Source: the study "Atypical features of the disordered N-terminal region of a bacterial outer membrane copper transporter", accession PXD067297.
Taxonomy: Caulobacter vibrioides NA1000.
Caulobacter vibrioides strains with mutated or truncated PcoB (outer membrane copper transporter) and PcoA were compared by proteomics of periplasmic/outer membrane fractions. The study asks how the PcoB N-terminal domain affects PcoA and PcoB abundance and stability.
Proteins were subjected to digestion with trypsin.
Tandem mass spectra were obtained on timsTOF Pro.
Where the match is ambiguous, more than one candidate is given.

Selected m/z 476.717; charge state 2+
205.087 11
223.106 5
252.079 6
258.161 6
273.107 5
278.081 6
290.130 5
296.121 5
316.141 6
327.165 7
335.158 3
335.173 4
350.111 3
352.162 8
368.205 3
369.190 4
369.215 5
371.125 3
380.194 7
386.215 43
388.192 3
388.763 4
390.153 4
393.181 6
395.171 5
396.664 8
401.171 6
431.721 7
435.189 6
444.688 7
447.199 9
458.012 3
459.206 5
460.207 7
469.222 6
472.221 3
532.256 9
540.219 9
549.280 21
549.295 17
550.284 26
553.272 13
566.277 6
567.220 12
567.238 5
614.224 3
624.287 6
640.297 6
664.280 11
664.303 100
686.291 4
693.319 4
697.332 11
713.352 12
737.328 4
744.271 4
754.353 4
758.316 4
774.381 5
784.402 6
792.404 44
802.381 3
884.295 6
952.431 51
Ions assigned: 386.22 y3; 549.28 y4; 664.30 y5; 792.40 y6; 567.22 b4; 664.28 b5; 368.21 y3-H2O; 369.19 y3-NH3; 532.26 y4-NH3; 774.38 y6-H2O; 388.19 y6-NH3++; 952.43 precursor
Potential peptides:
1. C(cam)KDYPNR (0.99)
Modifications: carbamidomethylation on C1
Protein: UPF0260 protein CCNA_03385 (CCNA_03385, B8H4M6)
Species: Caulobacter vibrioides